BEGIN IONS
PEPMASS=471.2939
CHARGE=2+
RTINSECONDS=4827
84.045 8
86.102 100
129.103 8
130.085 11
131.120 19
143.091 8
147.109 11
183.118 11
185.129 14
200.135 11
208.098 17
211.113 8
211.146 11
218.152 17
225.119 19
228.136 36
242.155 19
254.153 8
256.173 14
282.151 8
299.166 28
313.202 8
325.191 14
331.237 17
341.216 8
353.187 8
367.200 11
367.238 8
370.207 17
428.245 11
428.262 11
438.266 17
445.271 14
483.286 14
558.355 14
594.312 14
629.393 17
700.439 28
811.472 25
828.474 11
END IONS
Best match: LQAALNLAK (0.99)
Modifications: none | Molecular formula: C42H76N12O12 | Calculated mass: 940.5706 Da | Precursor error: +2.8 ppm | Matched intensity: 49% | Bond coverage: 8 of 8 | Organism: Helicobacter pylori | Neutral mass: 940.573 Da
Annotated peaks: imm(Q-17) (84.045), y1-18 (129.103), y1-17 (130.085), y1 (147.109), y2-18 (200.135), y2 (218.152), b2-17 (225.119), b2 (242.155), int ALN (299.166), y3 (331.237), int LNL (341.216), b4-17 (367.200), int AALN (370.207), y4-17 (428.245), y4 (445.271), y5 (558.355), b6-17 (594.312), y6 (629.393), y7 (700.439), y8-17 (811.472), y8 (828.474)

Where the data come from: Protease: trypsin.